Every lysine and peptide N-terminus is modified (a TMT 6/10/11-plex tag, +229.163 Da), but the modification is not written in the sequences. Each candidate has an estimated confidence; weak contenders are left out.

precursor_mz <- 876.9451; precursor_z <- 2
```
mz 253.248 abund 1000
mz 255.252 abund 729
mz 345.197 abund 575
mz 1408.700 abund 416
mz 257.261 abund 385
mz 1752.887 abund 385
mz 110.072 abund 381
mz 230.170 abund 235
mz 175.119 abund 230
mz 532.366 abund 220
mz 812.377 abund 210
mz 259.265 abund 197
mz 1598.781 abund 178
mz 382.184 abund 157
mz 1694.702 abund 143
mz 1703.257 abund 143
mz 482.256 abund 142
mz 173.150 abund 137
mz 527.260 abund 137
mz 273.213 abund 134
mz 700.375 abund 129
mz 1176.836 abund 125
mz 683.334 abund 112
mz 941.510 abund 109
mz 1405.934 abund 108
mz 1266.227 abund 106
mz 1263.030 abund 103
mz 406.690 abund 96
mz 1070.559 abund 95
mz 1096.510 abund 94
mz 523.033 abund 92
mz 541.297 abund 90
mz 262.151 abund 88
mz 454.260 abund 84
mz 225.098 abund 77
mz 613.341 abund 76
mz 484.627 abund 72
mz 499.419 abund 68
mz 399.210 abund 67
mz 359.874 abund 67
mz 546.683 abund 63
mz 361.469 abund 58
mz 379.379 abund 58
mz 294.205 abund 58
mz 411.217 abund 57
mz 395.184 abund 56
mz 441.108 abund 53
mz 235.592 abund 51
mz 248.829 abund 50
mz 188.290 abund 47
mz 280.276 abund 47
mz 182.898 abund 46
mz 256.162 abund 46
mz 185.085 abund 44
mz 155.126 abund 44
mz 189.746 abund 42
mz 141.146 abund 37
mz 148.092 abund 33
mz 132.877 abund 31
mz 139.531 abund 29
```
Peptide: DHSNELQSTLHSR
Confidence: confident
Modified residues: only the fixed ones; Monoisotopic mass: 1751.8754 Da; Error: +0.2 ppm; Matched intensity: 42%; Bonds covered: 9 of 12; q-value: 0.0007; Protein's organism: Pisum sativum; Measured neutral mass: 1751.876 Da; Residues the ladder does not order: S3-N4, L6-Q7, T9-L10
Ion assignments: immonium H = 110.072; y1+ = 175.119; whole tag = 230.170; y2+ = 262.151; b1+ = 345.197; y3-NH3+ = 382.184; y3+ = 399.210; a2+ = 454.260; b2+ = 482.256; b7++ = 527.260; a3+ = 541.297; y5+ = 613.341; b4+ = 683.334; y6+ = 700.375; b5+ = 812.377; y8+ = 941.510; y9+ = 1070.559; y12+ = 1408.700; p+ = 1752.887

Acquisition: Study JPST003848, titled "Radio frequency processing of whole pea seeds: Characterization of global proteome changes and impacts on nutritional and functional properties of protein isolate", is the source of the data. The sample was sourced from Lathyrus oleraceus subsp. oleraceus. Recorded for this sample: material: seed protein isolate. The protein sample was treated with trypsin for digestion. Analysis was carried out on Q Exactive.